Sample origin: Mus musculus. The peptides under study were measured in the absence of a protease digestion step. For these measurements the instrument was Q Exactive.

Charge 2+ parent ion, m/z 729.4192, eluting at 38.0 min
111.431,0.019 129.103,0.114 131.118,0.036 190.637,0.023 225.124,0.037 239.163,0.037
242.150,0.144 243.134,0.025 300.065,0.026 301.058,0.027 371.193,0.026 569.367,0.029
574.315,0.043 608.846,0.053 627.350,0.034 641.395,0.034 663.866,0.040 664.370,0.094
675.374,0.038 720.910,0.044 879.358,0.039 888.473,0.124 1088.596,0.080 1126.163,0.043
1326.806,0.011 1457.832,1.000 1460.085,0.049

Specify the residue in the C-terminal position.
Leucine or isoleucine, L/I.

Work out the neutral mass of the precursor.
That works out to 1456.824 Da: (m/z − 1.00728) × 2.

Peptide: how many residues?
A total of 14 residues.

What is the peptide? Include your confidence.
LQKSLAAATGKQEL [99%]

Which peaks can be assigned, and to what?
225.12 -> b2-NH3+, 242.15 -> b2+, 243.13 -> y2-H2O+, 371.19 -> y3-H2O+, 574.32 -> y5+, 608.85 -> y12++, 641.40 -> b6+, 663.87 -> b13++, 664.37 -> y13-NH3++, 675.37 -> y6+, 720.91 -> prec-NH3++, 888.47 -> y9+, 1088.60 -> y11+, 1457.83 -> prec+

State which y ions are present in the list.
y5, y6, y9, y11 and y12.